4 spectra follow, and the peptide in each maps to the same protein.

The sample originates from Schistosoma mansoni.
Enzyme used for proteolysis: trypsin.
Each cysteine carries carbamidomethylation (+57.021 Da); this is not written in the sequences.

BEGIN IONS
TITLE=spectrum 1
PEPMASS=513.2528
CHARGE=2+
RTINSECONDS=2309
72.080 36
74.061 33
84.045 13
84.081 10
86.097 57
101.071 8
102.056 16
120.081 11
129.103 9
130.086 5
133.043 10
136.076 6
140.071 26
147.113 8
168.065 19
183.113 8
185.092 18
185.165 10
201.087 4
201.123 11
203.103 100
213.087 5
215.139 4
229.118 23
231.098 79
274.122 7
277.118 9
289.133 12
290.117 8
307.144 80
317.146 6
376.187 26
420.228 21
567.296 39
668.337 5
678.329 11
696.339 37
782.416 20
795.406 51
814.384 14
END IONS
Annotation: {"147.11": "y1", "307.14": "y2", "420.23": "y3", "567.30": "y4", "696.34": "y5", "795.41": "y6", "231.10": "b2", "129.10": "y1-H2O", "130.09": "y1-NH3", "289.13": "y2-H2O", "290.12": "y2-NH3", "678.33": "y5-H2O", "213.09": "b2-H2O", "74.06": "a1", "203.10": "a2", "201.12": "int. EV-CO", "229.12": "int. EV", "274.12": "int. IC", "277.12": "int. EF", "376.19": "int. VEF", "72.08": "immonium V", "84.05": "immonium E-H2O", "84.08": "immonium K-NH3", "86.10": "immonium L/I", "102.06": "immonium E", "120.08": "immonium F", "133.04": "immonium C(cam)"}
Sequence: TEVEFICK [99%]

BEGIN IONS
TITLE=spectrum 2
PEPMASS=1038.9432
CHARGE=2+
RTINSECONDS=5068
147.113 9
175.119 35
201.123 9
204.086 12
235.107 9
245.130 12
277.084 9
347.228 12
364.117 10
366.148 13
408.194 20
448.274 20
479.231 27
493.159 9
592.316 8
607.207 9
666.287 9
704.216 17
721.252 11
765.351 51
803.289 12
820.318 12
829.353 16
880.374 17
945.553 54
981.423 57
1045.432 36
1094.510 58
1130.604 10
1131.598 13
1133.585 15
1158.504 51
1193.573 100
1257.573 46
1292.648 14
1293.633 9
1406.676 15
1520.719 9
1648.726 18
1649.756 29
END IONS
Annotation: {"175.12": "y1", "666.29": "y5", "829.35": "y6", "1045.43": "y8", "1158.50": "y9", "1257.57": "y10", "364.12": "b3", "493.16": "b4", "607.21": "b5", "721.25": "b6", "820.32": "b7", "765.35": "y6-CH4SO", "880.37": "y7-CH4SO", "981.42": "y8-CH4SO", "1094.51": "y9-CH4SO", "1193.57": "y10-CH4SO", "1292.65": "y11-CH4SO", "704.22": "b6-NH3", "803.29": "b7-NH3"}
Sequence: TDM[+15.9949]ENNVVITDYTQM[+15.9949]DR [99%]

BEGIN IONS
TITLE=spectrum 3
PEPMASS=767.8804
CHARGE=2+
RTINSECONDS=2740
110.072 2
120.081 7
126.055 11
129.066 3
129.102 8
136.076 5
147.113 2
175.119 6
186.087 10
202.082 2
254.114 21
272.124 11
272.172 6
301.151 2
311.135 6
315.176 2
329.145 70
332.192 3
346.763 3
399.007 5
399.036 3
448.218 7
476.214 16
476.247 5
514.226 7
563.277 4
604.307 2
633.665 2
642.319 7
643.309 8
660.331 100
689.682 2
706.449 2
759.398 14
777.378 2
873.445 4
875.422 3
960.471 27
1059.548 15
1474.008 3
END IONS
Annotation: {"147.11": "y1", "332.19": "y3", "476.25": "y5", "563.28": "y6", "660.33": "y7", "759.40": "y8", "873.45": "y9", "960.47": "y10", "1059.55": "y11", "272.12": "b2", "329.15": "b3", "476.21": "b4", "875.42": "b8", "129.10": "y1-H2O", "642.32": "y7-H2O", "643.31": "y7-NH3", "254.11": "b2-H2O", "311.14": "b3-H2O", "301.15": "a3", "448.22": "a4", "186.09": "int. QG", "202.08": "int. SN", "514.23": "int. PSGSNA", "120.08": "immonium F"}
Sequence: [+42.0106]-TQGFVSNVPSGSNAK [99%]

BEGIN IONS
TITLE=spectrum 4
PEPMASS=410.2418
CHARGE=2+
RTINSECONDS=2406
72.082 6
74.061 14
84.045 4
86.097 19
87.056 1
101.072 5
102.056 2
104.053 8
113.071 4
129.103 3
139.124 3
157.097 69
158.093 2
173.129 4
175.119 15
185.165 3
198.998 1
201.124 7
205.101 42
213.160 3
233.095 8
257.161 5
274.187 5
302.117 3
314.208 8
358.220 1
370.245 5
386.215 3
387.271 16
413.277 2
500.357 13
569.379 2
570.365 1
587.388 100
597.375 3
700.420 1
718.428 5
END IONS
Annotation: {"175.12": "y1", "274.19": "y2", "387.27": "y3", "500.36": "y4", "587.39": "y5", "718.43": "y6", "233.10": "b2", "158.09": "y1-NH3", "257.16": "y2-NH3", "370.25": "y3-NH3", "569.38": "y5-H2O", "570.37": "y5-NH3", "700.42": "y6-H2O", "302.12": "b3-H2O", "74.06": "a1", "205.10": "a2", "173.13": "int. SI-CO", "185.17": "int. LV-CO", "201.12": "int. SI", "213.16": "int. LV", "314.21": "int. SIL", "413.28": "int. SILV", "72.08": "immonium V", "86.10": "immonium L/I", "104.05": "immonium M"}
Sequence: TMSILVR [99%]

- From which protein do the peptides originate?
  T-complex protein 1 subunit delta (G4VHD9).

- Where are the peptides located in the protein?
  TQGFVSNVPSGSNAK (2-16), TDMENNVVITDYTQMDR (257-273), TEVEFICK (330-337), TMSILVR (382-388).

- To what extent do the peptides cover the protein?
  A total of 47 of 538 residues (9%).